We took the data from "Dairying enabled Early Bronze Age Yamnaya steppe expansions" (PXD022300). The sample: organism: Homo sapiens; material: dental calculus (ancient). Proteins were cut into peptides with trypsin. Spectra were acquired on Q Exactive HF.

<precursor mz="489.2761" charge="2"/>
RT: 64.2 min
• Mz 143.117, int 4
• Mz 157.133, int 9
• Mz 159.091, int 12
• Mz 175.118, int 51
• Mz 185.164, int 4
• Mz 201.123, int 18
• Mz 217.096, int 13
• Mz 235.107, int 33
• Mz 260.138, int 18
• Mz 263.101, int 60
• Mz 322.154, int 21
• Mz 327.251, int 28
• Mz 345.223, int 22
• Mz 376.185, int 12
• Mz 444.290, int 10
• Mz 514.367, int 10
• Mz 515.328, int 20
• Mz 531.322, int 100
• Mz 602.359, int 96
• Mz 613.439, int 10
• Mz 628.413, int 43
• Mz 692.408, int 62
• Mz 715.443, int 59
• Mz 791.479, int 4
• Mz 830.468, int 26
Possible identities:
1. FDLASVLGR, 0.99
Modified residues: none; Chemical formula: C44H72N12O13; Mass error: +3.5 ppm; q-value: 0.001
Peak labels:
175.12  y1
235.11  a2
263.10  b2
345.22  y3
376.19  b3
444.29  y4
531.32  y5
602.36  y6
715.44  y7
830.47  y8